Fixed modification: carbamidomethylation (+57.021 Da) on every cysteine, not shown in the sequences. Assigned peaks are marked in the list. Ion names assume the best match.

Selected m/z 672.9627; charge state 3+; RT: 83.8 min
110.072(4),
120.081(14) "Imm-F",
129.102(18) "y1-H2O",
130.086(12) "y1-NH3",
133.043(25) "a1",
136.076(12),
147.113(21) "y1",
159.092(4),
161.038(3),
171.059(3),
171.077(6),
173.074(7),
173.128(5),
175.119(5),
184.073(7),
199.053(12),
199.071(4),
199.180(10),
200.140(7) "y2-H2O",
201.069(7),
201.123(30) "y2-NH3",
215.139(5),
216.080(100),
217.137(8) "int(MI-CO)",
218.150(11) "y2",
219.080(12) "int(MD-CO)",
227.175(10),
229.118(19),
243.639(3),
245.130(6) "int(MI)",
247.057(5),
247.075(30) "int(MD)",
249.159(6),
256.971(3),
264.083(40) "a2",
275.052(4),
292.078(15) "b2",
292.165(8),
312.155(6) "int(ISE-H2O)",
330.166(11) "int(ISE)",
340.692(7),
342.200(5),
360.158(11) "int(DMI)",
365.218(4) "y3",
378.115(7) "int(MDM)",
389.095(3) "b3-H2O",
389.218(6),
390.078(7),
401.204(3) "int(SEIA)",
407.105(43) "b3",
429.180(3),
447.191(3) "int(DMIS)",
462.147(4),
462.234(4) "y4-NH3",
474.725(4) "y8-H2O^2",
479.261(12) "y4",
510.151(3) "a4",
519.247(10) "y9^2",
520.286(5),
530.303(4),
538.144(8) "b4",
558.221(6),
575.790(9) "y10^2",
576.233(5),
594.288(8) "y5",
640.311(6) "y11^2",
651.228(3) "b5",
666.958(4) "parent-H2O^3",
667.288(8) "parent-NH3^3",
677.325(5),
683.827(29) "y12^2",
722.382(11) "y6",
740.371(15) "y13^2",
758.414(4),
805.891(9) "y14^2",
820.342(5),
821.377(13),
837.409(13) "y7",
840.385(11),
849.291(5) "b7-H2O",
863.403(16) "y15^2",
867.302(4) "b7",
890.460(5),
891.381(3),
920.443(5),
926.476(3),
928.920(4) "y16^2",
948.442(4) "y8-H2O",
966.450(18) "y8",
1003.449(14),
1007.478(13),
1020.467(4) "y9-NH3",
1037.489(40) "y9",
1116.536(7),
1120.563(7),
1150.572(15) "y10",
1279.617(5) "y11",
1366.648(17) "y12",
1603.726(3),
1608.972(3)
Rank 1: CMDMISEIAEDKDNFAK
Conf.: 0.99
PTMs: only the fixed ones | Monoisotopic mass: 2015.8638 Da | Precursor mass error: +1.2 ppm | Explained intensity: 61% | Bond coverage: 16 of 16 | Protein match: Heat shock protein 90 (A0A0F7SUB3) | Residues: 366-382 | Protein's organism: Phaffia rhodozyma | Order taken from the database: none

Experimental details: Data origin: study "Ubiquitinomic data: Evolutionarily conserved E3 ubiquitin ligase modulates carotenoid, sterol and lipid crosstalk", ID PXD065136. Biological source: Phaffia rhodozyma. Sample conditions: strain: CBS 6938; material: cells; time: 12 h culture; extract: K-ε-GG ubiquitin remnant peptide enrichment. Digestion protease: trypsin. Data were collected with HCD fragmentation on Q Exactive HF-X.